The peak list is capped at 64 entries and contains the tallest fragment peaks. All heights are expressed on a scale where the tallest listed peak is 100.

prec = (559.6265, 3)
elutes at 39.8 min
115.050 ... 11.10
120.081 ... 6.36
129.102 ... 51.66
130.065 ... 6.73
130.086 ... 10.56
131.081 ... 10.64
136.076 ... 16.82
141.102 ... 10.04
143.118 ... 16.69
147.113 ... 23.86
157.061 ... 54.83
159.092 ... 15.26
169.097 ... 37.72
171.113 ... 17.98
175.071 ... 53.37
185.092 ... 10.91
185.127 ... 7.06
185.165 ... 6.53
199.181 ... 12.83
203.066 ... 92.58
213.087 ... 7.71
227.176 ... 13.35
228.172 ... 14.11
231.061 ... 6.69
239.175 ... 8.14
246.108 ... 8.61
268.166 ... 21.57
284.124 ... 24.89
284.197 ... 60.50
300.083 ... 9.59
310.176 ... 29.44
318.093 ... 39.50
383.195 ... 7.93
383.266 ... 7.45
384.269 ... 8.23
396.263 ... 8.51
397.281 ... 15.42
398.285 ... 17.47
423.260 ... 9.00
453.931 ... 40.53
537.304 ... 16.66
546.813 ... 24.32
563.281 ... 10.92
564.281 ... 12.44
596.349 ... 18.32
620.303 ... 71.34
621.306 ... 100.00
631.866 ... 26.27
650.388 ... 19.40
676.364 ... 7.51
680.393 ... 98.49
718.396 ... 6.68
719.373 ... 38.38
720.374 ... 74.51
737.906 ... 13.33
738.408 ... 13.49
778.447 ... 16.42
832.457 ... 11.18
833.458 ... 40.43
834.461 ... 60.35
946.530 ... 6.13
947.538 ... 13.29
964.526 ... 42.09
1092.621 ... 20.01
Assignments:
y1 +K 147.113
y2 +Y 310.176
y3 +L 423.260
y4 +N 537.304
y5 +L 650.388
y6 +Q 778.447
y7 +W 964.526
y8 +K 1092.621
y8(2+) 546.813
y9(2+) +V 596.349
y10(2+) +A 631.866
y11(2+) +P 680.393
y11(3+) 453.931
y12(2+) +D 737.906
b2 +SD 203.066
b3 +D 318.093
y1-18 129.102
y1-17 130.086
b3-18 300.083
a2 175.071
internal PAV 268.166
internal DPA 284.124
internal DPAV 383.195
internal PAVK 396.263
imm Y 136.076
imm W 159.092
y12(2+) M+1 738.408
Candidate peptides:
1. SDDPAVKWQLNLYK [99%]
PTMs: none | Formula: C77H117N19O23 | Monoisotopic mass: 1675.8570 Da | Intensity explained: 48% | Observed mass: 1675.858 Da | Residues whose order the peaks leave open: S1-D2

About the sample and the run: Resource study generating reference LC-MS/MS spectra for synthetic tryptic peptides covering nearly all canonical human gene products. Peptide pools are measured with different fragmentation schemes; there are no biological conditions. Conditions of this sample: run type: standard. For these spectra the fragmentation method was HCD. Origin: chemical peptide synthesis.